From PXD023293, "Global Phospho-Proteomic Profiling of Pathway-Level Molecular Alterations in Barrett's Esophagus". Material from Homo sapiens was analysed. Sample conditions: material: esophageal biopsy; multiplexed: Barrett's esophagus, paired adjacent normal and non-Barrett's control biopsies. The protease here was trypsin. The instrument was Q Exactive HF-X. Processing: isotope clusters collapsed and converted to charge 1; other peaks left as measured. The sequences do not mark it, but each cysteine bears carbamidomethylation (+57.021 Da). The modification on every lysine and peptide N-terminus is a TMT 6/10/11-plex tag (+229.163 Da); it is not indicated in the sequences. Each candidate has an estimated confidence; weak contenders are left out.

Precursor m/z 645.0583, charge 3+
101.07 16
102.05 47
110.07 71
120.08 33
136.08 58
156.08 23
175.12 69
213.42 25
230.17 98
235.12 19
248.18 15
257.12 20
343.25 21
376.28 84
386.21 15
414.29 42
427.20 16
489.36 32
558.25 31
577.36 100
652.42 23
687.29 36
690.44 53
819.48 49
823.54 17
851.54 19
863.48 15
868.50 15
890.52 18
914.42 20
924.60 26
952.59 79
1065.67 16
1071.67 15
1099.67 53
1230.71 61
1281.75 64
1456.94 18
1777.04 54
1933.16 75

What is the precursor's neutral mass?
Evaluating 3 × (m/z − 1.00728) gives 1932.153 Da.

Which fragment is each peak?
376.28: y1 +K, 489.36: y2 +L, 652.42: y3 +Y, 868.50: y5 +TD, 851.54: b3 +KTY, 952.59: b4 +T, 1065.67: b5 +L, 1281.75: b7 +TD, 823.54: a3, 924.60: a4, 1933.16: precursor, 136.08: immonium Y, 230.17: whole tag

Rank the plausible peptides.
  KTYTLTDYLK (prob. 0.99)

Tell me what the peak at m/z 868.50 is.
Peak m/z 868.50 -> y5: the last 5 residues (TDYLK), charge 1+.

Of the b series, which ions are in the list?
b3, b4, b5 and b7.